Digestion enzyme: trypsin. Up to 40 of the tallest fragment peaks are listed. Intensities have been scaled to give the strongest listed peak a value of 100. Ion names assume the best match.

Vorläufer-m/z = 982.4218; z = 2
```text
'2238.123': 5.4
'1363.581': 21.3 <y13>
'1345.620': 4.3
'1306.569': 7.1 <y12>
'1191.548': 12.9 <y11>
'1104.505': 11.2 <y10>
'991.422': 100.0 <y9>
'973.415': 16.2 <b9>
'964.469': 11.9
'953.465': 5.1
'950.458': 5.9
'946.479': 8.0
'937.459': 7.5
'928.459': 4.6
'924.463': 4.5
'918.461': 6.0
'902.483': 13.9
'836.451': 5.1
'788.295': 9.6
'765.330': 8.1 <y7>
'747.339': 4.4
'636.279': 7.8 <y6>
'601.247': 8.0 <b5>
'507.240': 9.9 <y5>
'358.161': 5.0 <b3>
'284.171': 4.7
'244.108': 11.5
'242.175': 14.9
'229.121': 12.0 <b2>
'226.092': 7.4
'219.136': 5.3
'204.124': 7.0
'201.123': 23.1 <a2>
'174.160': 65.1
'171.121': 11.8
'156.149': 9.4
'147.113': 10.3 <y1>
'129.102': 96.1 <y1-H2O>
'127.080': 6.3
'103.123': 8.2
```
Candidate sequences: {"DIENEGDSLPEEESTN(deam)GK": 0.85}
Mods: deamidation on N16
Molecular formula: C78H122N20O39
Calculated mass: 1962.8178 Da
Precursor mass error: +5.7 ppm
Explained intensity: 58%
Cleavages seen: 11 of 17
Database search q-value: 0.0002
Measured neutral mass: 1962.829 Da